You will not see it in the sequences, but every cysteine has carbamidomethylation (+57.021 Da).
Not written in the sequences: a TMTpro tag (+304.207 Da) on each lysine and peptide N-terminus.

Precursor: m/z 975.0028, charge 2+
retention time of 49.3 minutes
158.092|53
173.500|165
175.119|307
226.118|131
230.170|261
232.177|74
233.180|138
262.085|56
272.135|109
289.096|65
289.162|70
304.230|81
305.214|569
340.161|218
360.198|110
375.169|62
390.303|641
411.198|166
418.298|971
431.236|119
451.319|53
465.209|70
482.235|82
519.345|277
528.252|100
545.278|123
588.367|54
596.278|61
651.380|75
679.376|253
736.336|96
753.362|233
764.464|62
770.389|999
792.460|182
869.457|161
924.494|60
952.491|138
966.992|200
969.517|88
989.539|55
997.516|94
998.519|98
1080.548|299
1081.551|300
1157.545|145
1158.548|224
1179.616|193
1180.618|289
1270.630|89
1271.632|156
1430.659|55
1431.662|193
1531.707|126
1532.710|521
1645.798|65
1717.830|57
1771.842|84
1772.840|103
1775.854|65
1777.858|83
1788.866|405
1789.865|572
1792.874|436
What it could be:
#1 ITCLCQVPQNAANR (firm)
Mods: only the fixed ones; Precursor error: -1.7 ppm; Explained intensity: 63%; Taxon: Rattus norvegicus; Precursor neutral mass: 1947.991 Da; Order not shown by the fragments: P8-Q9
Fragment assignments: {"158.092": "y1-NH3", "175.119": "y1", "226.118": "internal PQ", "262.085": "internal TC", "272.135": "y2-NH3", "289.096": "internal CQ", "289.162": "y2", "305.214": "whole tag", "340.161": "internal PQN", "360.198": "y3", "375.169": "internal TCL", "390.303": "a1", "411.198": "internal PQNA", "418.298": "b1", "431.236": "y4", "482.235": "internal PQNAA", "519.345": "b2", "528.252": "y5-NH3", "545.278": "y5", "596.278": "internal PQNAAN", "651.380": "a3", "679.376": "b3", "753.362": "y7-NH3", "764.464": "a4", "770.389": "y7", "792.460": "b4", "869.457": "y8", "924.494": "a5", "952.491": "b5", "997.516": "y9", "998.519": "y9 isotope", "1080.548": "b6", "1081.551": "b6 isotope", "1157.545": "y10", "1179.616": "b7", "1270.630": "y11", "1430.659": "y12", "1531.707": "y13"}

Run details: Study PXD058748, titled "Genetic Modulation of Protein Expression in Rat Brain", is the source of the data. The origin of the sample is Rattus norvegicus. Recorded for this sample: material: whole brain. Proteolysis was carried out with trypsin. The instrument was Orbitrap Fusion, and the fragmentation method was HCD.